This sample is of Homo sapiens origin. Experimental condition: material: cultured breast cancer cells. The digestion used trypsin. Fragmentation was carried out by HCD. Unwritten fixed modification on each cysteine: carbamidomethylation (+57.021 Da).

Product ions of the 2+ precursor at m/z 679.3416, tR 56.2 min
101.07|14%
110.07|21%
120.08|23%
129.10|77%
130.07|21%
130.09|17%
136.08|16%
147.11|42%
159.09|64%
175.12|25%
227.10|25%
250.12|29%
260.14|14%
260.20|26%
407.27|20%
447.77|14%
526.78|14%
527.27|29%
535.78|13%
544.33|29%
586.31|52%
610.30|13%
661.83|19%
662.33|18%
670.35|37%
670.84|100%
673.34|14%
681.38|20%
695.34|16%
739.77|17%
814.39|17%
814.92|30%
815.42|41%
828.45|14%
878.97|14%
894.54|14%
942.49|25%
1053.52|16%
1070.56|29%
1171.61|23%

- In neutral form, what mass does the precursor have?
  The m/z less the proton mass (1.00728), all multiplied by 2, is 1356.669 Da.

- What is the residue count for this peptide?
  10 residues.

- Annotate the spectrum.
  101.07 -> imm. Q, 110.07 -> imm. H, 120.08 -> imm. F, 129.10 -> y1-H2O, 130.09 -> y1-NH3, 147.11 -> y1, 159.09 -> imm. W, 260.14 -> a2, 260.20 -> y2, 407.27 -> y3, 527.27 -> y8-NH3++, 535.78 -> y8++, 544.33 -> y4, 586.31 -> y9++, 670.35 -> prec-H2O++, 670.84 -> prec-NH3++, 681.38 -> y5, 828.45 -> y6, 942.49 -> y7, 1070.56 -> y8, 1171.61 -> y9

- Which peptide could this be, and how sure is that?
  1. WTQNFHHFLK [confident, 99%]

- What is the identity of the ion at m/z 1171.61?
  m/z 1171.61 corresponds to y9, i.e. the last 9 residues (TQNFHHFLK), charge 1+.

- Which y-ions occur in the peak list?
  y1, y2, y3, y4, y5, y6, y7, y8 and y9.

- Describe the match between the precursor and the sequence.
  Calc. m/z 679.3436, error -3.0 ppm.

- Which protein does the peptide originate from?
  Mitogen-activated protein kinase kinase kinase kinase 2 (MAP4K2, Q12851), residues 242 to 251.